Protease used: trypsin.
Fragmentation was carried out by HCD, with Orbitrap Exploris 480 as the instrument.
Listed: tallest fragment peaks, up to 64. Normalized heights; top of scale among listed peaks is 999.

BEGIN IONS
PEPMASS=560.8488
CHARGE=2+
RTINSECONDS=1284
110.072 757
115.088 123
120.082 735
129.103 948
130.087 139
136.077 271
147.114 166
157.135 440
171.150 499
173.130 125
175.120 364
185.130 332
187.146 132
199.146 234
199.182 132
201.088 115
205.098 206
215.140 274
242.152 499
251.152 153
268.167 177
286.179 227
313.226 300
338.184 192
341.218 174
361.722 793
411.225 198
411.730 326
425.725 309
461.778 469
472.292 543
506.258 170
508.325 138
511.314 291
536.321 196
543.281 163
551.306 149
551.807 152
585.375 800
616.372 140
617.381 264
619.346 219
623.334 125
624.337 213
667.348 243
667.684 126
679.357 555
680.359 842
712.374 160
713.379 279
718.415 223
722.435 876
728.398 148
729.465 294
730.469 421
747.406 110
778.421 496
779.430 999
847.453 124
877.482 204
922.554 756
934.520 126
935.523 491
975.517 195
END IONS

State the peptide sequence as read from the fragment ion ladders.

The precursor's neutral mass is 1119.683 Da, given m/z 560.8488 and charge 2+.

y ladder, read from the C-terminal end, beginning with water plus a proton (19.018):
y1 175.120: +156.102 = R
y 472.292: +297.172 = an unread stretch
y 585.375: +113.083 = L/I
y 722.435: +137.060 = H
y 922.554: +200.119 = a mass that would fit L/I + S, or T + V
Delta mass, final y ion to intact peptide (MH+): 198.14 = a gap consistent with V + V

From a start of one proton (1.007), the b ions read from the N-terminal end:
b2 199.146: +198.139 = a gap consistent with V + V
b3 286.179: +87.033 = S
b5 536.321: +250.142 = a mass that would fit H + L/I

From b 286.179, y 722.435 and the neutral mass: 113.08 = L/I

These singly charged ions give only part of the sequence: (198.139 Da)SLHL(297.172 Da)R. Each L may be isoleucine.

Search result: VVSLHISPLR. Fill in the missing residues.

Gap 198.139 -> VV (198.137)
Gap 297.172 -> SPL (297.169)
The whole peptide comes to 1119.676 Da, against 1119.683 measured.

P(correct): 99%
Identified fragments:
175.12	y1 +R
472.29	y4 +SPL
585.38	y5 +I
722.44	y6 +H
361.72	y6^2
922.55	y8 +SL
461.78	y8^2
511.31	y9^2 +V
199.15	b2 +VV
286.18	b3 +S
536.32	b5 +LH
268.17	b3-H2O
171.15	a2
508.33	a5
338.18	SLH internal
110.07	immonium H
Likely interfering peptide: ALGVVGGYVAGR, 2+, precursor 559.82. Ions: b2 185.13, b3 242.15, b4 341.22, y7 679.36, y8 778.42, y10 934.52